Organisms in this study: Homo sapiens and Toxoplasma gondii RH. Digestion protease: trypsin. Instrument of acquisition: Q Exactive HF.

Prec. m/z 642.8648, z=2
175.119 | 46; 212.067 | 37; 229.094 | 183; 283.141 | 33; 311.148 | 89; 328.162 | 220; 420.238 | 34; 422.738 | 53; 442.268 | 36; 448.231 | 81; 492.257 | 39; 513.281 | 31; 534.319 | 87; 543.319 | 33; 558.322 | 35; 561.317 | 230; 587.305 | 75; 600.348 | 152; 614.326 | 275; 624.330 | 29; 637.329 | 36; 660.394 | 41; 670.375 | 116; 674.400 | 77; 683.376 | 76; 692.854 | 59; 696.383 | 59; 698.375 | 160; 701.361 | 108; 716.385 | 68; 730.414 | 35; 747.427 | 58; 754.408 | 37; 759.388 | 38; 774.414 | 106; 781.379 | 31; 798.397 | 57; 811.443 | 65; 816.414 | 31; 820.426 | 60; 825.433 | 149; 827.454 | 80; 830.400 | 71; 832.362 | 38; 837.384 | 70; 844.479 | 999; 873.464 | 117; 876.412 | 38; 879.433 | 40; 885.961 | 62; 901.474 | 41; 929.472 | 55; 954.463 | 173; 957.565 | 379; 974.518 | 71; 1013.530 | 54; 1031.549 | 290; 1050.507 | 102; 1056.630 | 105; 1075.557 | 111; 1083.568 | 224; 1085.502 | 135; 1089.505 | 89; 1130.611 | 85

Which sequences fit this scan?
NNVLPNVHLHK [very strong, 99%]

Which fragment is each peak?
844.479 y7+; 957.565 y8+; 561.317 internal PNVHL; 328.162 b3+; 229.094 b2+; 698.375 internal PNVHLH; 1056.630 y9+; 534.319 y4+; 448.231 internal PNVH; 827.454 y7-NH3+; 747.427 y6+; 422.738 y7++; 212.067 b2-NH3+
Probably co-isolated: GPVGTVSEAQLAR (2+, m/z 642.85): 175.119 y1+; 774.414 y7+; 798.397 b9+; 1031.549 y10+; 1130.611 y11+